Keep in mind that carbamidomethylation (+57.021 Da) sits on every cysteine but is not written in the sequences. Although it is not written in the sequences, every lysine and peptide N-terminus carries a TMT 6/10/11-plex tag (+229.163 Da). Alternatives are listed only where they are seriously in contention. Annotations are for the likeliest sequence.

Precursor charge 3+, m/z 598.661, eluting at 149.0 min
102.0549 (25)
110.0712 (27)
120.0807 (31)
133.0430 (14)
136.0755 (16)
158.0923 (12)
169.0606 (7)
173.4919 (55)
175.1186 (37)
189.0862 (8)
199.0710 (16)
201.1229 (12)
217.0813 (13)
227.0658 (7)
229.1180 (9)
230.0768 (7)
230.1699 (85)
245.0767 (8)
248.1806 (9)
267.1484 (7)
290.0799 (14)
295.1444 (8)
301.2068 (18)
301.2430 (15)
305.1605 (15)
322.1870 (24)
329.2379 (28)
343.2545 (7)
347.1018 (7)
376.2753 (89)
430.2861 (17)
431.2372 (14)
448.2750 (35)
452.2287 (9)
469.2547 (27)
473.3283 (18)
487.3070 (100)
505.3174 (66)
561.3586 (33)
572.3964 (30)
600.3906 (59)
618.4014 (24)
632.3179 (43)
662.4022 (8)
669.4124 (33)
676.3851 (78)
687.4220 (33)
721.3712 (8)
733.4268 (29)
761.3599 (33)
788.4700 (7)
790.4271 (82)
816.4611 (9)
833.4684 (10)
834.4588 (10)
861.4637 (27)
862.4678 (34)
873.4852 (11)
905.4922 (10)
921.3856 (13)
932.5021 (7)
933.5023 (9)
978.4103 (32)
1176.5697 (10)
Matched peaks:
376.2753  y(1)
505.3174  y(2)
618.4014  y(3)
733.4268  y(4)
862.4678  y(5)
933.5023  y(6)
301.2068  b(1)
448.2750  b(2)
561.3586  b(3)
676.3851  b(4)
790.4271  b(5)
861.4637  b(6)
932.5021  b(7)
1176.5697  b(9)
487.3070  y(2)-H2O
600.3906  y(3)-H2O
833.4684  a(6)
201.1229  int LD-CO
217.0813  int ED-CO
227.0658  int ED-H2O
229.1180  int LD
230.0768  int DN
245.0767  int ED
102.0549  imm(E)
120.0807  imm(F)
230.1699  tag ion
Peptide: AFLDNAAEDLEK 99%
PTMs: only the fixed ones; Chemical formula: C74[13C]8H130N16[15N]2O26; Monoisotopic mass: 1792.9613 Da; Bond coverage: 11 of 11; Stretches of unproven order: none
Looks chimeric with: VTGLSEGCEYFFR, 3+, precursor 598.63. Ions: y(1) 175.1186, y(2) 322.1870, b(2) 430.2861, y(3) 469.2547, y(4) 632.3179, b(5) 687.4220, y(5) 761.3599, b(6) 816.4611, b(7) 873.4852, y(6) 921.3856, y(7) 978.4103

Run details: The sample was sourced from Sus scrofa domesticus. The proteins underwent trypsin digestion. These are HCD spectra acquired on Orbitrap Fusion.